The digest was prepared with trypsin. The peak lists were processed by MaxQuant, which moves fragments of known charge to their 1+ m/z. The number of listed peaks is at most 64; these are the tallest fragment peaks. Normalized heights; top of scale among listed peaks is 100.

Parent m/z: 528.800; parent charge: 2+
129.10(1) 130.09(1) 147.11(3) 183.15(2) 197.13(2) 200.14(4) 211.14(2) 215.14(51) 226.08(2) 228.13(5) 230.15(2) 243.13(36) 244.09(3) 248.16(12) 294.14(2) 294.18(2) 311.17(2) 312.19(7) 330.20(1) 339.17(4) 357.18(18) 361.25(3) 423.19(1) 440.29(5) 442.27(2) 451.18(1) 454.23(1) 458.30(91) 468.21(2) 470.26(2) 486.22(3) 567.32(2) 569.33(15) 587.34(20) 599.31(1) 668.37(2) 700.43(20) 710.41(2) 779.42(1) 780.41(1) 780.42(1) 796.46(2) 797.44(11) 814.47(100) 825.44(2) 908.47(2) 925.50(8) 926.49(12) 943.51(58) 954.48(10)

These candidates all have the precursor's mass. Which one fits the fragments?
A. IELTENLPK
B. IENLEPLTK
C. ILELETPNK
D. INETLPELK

B = IENLEPLTK. For the b and y ions, the match counts are 4 for A, 12 for B, 3 for C and 6 for D.

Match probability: 99%
Fragment assignments: 147.11 y1 | 248.16 y2 | 361.25 y3 | 458.30 y4 | 587.34 y5 | 700.43 y6 | 814.47 y7 | 943.51 y8 | 243.13 b2 | 357.18 b3 | 470.26 b4 | 599.31 b5 | 129.10 y1-H2O | 130.09 y1-NH3 | 230.15 y2-H2O | 440.29 y4-H2O | 569.33 y5-H2O | 796.46 y7-H2O | 797.44 y7-NH3 | 925.50 y8-H2O | 926.49 y8-NH3 | 339.17 b3-H2O | 215.14 a2 | 442.27 a4 | 183.15 internal PL-CO | 200.14 internal NL-CO | 211.14 internal PL | 226.08 internal EN-H2O | 228.13 internal NL | 244.09 internal EN | 294.18 internal PLT-H2O | 312.19 internal PLT | 454.23 internal NLEP | 486.22 internal ENLE